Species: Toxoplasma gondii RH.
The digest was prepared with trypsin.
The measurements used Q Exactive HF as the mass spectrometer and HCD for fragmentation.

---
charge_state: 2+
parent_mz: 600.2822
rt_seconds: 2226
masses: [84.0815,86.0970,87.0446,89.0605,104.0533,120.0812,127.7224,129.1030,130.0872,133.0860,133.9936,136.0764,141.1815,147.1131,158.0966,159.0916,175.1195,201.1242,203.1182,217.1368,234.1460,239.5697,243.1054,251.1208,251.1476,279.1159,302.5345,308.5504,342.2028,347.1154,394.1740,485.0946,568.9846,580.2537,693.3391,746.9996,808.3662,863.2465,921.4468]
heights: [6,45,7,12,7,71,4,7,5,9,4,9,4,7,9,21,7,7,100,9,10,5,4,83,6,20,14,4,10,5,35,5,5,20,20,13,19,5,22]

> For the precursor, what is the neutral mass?
A neutral mass of 1198.550 Da follows from (m/z − 1.00728) × 2.

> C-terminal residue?
Lysine (K).

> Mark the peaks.
251.1208 → a2
120.0812 → immonium F
86.0970 → immonium L/I
394.1740 → y3
921.4468 → y7
159.0916 → immonium W
279.1159 → b2
580.2537 → y4
693.3391 → y5
808.3662 → y6
234.1460 → y2
342.2028 → int. LDL
147.1131 → y1
104.0533 → immonium M
129.1030 → y1-H2O
84.0815 → immonium K-NH3
130.0872 → y1-NH3
347.1154 → int. WC(+57.02)

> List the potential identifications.
FMLDLWC(+57.02)SK - confident, 99%

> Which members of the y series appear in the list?
y1, y2, y3, y4, y5, y6 and y7.

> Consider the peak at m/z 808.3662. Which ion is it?
At m/z 808.3662: y6, corresponding to the last 6 residues (DLWCSK), charge 1+.